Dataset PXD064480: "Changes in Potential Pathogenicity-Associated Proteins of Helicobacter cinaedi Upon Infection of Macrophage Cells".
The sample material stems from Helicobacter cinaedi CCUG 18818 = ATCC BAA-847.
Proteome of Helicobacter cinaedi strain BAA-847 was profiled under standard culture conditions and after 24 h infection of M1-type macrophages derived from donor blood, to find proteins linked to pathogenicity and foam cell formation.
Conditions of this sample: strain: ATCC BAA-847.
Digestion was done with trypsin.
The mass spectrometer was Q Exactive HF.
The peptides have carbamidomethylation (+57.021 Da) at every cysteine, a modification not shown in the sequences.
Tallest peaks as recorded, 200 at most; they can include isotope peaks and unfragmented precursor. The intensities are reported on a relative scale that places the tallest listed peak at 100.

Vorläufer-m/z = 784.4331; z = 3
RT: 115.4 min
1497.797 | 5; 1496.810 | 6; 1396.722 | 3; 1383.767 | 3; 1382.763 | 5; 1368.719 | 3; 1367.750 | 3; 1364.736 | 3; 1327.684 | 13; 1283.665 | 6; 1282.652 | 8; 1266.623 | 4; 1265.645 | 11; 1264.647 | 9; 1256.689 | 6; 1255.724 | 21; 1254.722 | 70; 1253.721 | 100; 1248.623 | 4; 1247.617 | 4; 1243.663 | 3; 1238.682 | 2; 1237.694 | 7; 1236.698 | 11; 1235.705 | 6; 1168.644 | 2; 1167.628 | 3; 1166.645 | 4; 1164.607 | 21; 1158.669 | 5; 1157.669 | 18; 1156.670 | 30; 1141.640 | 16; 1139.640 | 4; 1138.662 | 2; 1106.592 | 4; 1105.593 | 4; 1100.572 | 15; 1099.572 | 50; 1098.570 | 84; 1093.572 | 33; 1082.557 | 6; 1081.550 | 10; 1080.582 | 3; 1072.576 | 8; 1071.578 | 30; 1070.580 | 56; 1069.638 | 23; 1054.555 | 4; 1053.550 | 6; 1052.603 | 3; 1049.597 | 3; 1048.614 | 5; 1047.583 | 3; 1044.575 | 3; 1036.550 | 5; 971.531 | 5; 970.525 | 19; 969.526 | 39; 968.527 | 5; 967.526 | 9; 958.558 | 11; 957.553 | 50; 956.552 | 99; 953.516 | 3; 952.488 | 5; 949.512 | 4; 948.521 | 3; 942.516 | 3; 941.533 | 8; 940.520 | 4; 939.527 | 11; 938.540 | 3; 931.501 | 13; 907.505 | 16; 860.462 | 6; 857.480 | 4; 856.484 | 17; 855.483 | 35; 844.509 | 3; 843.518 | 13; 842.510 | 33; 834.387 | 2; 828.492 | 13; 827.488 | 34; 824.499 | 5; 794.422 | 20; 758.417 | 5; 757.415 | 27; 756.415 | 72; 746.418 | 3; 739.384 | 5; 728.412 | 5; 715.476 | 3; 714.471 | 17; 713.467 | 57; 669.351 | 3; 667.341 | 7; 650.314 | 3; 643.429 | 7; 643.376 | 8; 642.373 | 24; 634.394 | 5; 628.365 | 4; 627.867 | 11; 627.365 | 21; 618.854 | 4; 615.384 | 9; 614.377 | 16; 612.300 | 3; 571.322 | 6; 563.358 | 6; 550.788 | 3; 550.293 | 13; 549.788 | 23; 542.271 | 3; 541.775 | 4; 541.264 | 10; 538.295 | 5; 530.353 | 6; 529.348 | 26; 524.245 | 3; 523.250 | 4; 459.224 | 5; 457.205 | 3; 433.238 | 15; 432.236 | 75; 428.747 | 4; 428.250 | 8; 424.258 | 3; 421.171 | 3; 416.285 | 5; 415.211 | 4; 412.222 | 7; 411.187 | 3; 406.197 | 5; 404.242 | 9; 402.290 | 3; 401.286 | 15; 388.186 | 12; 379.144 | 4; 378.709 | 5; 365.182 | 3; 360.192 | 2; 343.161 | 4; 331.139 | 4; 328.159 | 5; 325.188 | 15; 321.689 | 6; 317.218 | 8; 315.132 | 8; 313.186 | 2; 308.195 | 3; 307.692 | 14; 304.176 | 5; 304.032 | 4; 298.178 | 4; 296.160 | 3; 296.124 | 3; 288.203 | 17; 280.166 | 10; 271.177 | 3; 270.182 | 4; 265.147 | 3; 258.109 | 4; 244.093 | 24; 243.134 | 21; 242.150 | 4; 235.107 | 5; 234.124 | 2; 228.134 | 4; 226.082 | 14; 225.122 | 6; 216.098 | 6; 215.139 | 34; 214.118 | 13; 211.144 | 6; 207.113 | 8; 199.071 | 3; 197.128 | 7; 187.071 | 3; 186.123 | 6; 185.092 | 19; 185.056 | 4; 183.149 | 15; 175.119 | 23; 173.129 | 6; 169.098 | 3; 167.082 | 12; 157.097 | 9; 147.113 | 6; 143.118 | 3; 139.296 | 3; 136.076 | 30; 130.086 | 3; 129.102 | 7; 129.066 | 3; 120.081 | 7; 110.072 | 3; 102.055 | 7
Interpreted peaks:
m/z 175.119: y(1) +R
m/z 288.203: y(2) +L
m/z 401.286: y(3) +I
m/z 529.348: y(4) +Q
m/z 713.467: y(6) +AL
m/z 842.510: y(7) +E
m/z 956.552: y(8) +N
m/z 1069.638: y(9) +I
m/z 1156.670: y(10) +S
m/z 1253.721: y(11) +P
m/z 627.365: y(11) 2+
m/z 1382.763: y(12) +E
m/z 1496.810: y(13) +N
m/z 304.176: b(2) +RF
m/z 432.236: b(3) +Q
m/z 265.147: b(4) 2+ +P
m/z 642.373: b(5) +I
m/z 321.689: b(5) 2+
m/z 756.415: b(6) +N
m/z 378.709: b(6) 2+
m/z 855.483: b(7) +V
m/z 428.250: b(7) 2+
m/z 969.526: b(8) +N
m/z 1098.570: b(9) +E
m/z 549.788: b(9) 2+
m/z 1282.652: b(11) +PS
m/z 271.177: y(2)-NH3
m/z 824.499: y(7)-H2O
m/z 938.540: y(8)-H2O
m/z 939.527: y(8)-NH3
m/z 1052.603: y(9)-NH3
m/z 1138.662: y(10)-H2O
m/z 1139.640: y(10)-NH3
m/z 1235.705: y(11)-H2O
m/z 1236.698: y(11)-NH3
m/z 618.854: y(11)-NH3 2+
m/z 415.211: b(3)-NH3
m/z 739.384: b(6)-NH3
m/z 1081.550: b(9)-NH3
m/z 1264.647: b(11)-H2O
m/z 1080.582: b(19)-NH3 2+
m/z 404.242: a(3)
m/z 614.377: a(5)
m/z 827.488: a(7)
m/z 941.533: a(8)
m/z 1070.580: a(9)
m/z 157.097: internal PS-CO
m/z 167.082: internal PS-H2O
m/z 183.149: internal PI-CO
m/z 185.092: internal PS
m/z 186.123: internal NV-CO
m/z 211.144: internal PI
m/z 214.118: internal NV
m/z 216.098: internal NE-CO
m/z 226.082: internal NE-H2O
m/z 228.134: internal IN
m/z 242.150: internal LQ
m/z 244.093: internal NE
m/z 280.166: internal PSI-H2O
m/z 298.178: internal PSI
m/z 313.186: internal ALQ
m/z 315.132: internal NEA
m/z 325.188: internal PIN
m/z 343.161: internal VNE
m/z 412.222: internal PSIN
m/z 424.258: internal PINV
m/z 457.205: internal NVNE
m/z 538.295: internal PINVN
m/z 541.264: internal PSINE
m/z 612.300: internal PSINEA
m/z 667.341: internal PINVNE
m/z 102.055: immonium E
m/z 120.081: immonium F
m/z 402.290: y(3) isotope
m/z 433.238: b(3) isotope
m/z 530.353: y(4) isotope
m/z 542.271: internal PSINE isotope
m/z 550.293: b(9) 2+ isotope
m/z 615.384: a(5) isotope
m/z 627.867: y(11) 2+ isotope
m/z 628.365: y(11) 2+ 2nd isotope
m/z 643.376: b(5) isotope
m/z 714.471: y(6) isotope
m/z 715.476: y(6) 2nd isotope
m/z 757.415: b(6) isotope
m/z 758.417: b(6) 2nd isotope
m/z 828.492: a(7) isotope
m/z 843.518: y(7) isotope
m/z 856.484: b(7) isotope
m/z 857.480: b(7) 2nd isotope
m/z 957.553: y(8) isotope
m/z 958.558: y(8) 2nd isotope
m/z 970.525: b(8) isotope
m/z 971.531: b(8) 2nd isotope
m/z 1071.578: a(9) isotope
m/z 1072.576: a(9) 2nd isotope
m/z 1082.557: b(9)-NH3 isotope
m/z 1099.572: b(9) isotope
m/z 1100.572: b(9) 2nd isotope
m/z 1157.669: y(10) isotope
m/z 1158.669: y(10) 2nd isotope
m/z 1237.694: y(11)-NH3 isotope
m/z 1254.722: y(11) isotope
m/z 1255.724: y(11) 2nd isotope
m/z 1265.645: b(11)-H2O isotope
m/z 1283.665: b(11) isotope
m/z 1383.767: y(12) isotope
Plausible peptides: {"RFQPINVNEPSINEALQILR": "almost certain, 99%"}
PTMs: none; Elemental formula: C104H171N31O31; Intensity explained: 76%; Backbone bonds with an ion: 17 of 19; From protein: Chaperone protein ClpB (clpA, A0AAI8MLV8); Protein's organism: Helicobacter cinaedi; Order taken from the database: R1-F2, A15-L16
Probably co-isolated: EIYAGEICAFVGLK (2+, m/z 785.40): y(1) 147.113, b(2) 243.134, y(3) 317.218, b(3) 406.197, y(4) 416.285, y(5) 563.358, y(6) 634.394, y(7) 794.422, y(8) 907.505, y(9) 1036.550, y(10) 1093.572, y(11) 1164.607